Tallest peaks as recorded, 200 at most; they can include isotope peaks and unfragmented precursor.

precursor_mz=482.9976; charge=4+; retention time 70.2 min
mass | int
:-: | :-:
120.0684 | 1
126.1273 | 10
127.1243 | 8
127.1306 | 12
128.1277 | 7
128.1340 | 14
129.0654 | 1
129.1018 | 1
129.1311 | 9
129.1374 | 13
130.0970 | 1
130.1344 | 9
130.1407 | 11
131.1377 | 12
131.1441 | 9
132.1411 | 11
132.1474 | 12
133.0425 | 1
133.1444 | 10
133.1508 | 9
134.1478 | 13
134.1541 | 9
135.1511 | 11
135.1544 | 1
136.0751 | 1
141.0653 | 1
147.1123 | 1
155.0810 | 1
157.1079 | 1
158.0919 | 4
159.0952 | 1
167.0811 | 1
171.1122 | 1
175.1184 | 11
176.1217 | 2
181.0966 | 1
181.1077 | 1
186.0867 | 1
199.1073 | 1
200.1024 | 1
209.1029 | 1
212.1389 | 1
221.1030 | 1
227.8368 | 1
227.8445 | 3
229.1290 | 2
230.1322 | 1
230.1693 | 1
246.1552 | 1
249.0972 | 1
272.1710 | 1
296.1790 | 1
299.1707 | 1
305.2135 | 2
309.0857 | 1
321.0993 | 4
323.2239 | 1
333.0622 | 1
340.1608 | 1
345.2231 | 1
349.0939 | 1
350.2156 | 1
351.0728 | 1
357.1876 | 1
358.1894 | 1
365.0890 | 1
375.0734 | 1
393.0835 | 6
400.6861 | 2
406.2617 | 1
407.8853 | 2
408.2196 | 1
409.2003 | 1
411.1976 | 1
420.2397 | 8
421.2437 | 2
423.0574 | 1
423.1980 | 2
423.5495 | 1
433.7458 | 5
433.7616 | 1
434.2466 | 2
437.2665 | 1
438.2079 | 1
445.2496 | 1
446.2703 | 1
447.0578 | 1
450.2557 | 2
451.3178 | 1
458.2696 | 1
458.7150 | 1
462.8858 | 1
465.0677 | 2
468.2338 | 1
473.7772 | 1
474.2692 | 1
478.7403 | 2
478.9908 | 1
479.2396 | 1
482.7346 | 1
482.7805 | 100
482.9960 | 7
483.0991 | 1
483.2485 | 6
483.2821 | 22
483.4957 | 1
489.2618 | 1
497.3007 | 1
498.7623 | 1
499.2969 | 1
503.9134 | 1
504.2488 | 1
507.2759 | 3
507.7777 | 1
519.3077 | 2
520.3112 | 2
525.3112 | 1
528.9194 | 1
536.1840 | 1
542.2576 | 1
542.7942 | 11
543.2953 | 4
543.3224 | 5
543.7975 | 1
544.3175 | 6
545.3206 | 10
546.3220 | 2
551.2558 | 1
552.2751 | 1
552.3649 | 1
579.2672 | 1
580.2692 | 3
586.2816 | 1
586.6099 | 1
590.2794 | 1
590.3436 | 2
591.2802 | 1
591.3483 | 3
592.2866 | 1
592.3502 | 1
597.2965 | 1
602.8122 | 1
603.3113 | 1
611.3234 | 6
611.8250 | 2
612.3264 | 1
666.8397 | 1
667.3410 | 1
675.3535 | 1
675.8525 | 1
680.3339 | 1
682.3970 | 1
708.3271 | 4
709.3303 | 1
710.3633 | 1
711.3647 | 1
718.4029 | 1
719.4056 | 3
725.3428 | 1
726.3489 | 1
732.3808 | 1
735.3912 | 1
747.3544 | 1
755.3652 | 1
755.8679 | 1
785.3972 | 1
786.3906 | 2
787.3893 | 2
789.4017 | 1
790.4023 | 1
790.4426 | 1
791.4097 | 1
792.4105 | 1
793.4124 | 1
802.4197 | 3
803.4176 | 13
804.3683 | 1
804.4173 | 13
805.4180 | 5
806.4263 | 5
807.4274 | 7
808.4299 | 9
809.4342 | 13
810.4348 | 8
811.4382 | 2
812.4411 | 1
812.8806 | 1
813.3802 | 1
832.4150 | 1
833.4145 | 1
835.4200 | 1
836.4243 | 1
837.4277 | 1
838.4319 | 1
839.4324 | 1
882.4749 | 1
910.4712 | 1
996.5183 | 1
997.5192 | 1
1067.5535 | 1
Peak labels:
175.1184 → y1
246.1552 → y2
345.2231 → y3
446.2703 → y4
543.3224 → y5
350.2156 → y6²⁺
450.2557 → y8²⁺
507.2759 → y9²⁺
542.7942 → y10²⁺
611.3234 → y11²⁺
407.8853 → y11³⁺
675.3535 → y12²⁺
755.3652 → y13²⁺
503.9134 → y13³⁺
420.2397 → b1
580.2692 → b2
708.3271 → b3
423.1980 → b4²⁺
458.7150 → b5²⁺
551.2558 → b7²⁺
462.8858 → b9³⁺
528.9194 → b11³⁺
157.1079 → y1-H2O
158.0919 → y1-NH3
229.1290 → y2-NH3
525.3112 → y5-H2O
682.3970 → y6-NH3
882.4749 → y8-NH3
996.5183 → y9-NH3
498.7623 → y9-NH3²⁺
1067.5535 → y10-NH3
602.8122 → y11-NH3²⁺
666.8397 → y12-NH3²⁺
552.2751 → a2
680.3339 → a3
478.7403 → precursor-NH3⁴⁺
482.9960 → precursor⁴⁺
357.1876 → AER internal
133.0425 → Imm-C(cam)
305.2135 → whole tag
126.1273 → reporter ion
127.1243 → reporter ion
127.1306 → reporter ion
128.1277 → reporter ion
128.1340 → reporter ion
129.1311 → reporter ion
129.1374 → reporter ion
130.1344 → reporter ion
130.1407 → reporter ion
131.1377 → reporter ion
131.1441 → reporter ion
132.1411 → reporter ion
132.1474 → reporter ion
133.1444 → reporter ion
133.1508 → reporter ion
134.1478 → reporter ion
134.1541 → reporter ion
135.1511 → reporter ion
135.1544 → reporter ion
159.0952 → y1-NH3+i
176.1217 → y1+i
230.1322 → y2-NH3+i
408.2196 → y11³⁺+i
421.2437 → b1+i
478.9908 → precursor-NH3⁴⁺+i
479.2396 → precursor-NH3⁴⁺+2i
483.2485 → precursor⁴⁺+i
483.4957 → precursor⁴⁺+2i
504.2488 → y13³⁺+i
507.7777 → y9²⁺+i
543.2953 → y10²⁺+i
543.7975 → y10²⁺+2i
603.3113 → y11-NH3²⁺+i
611.8250 → y11²⁺+i
612.3264 → y11²⁺+2i
667.3410 → y12-NH3²⁺+i
675.8525 → y12²⁺+i
709.3303 → b3+i
755.8679 → y13²⁺+i
997.5192 → y9-NH3+i
Proposed sequence: [TMTpro]-N[Deamidated]C[Carbamidomethyl]QHANAERPTVAR (0.99)
Modifications: a TMTpro tag on the N-terminus, deamidation on N1 and carbamidomethylation on C2
Mass error: +0.3 ppm
Share of listed intensity explained: 49%
Backbone bonds with an ion: 13 of 13
Protein's organism: Homo sapiens

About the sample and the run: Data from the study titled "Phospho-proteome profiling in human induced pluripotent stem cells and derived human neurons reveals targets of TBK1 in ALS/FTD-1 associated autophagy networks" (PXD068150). Organism: Homo sapiens. Sample details: method: TMTpro 18-plex, Orbitrap HCD MS2. Digest: trypsin. Fragmented using HCD.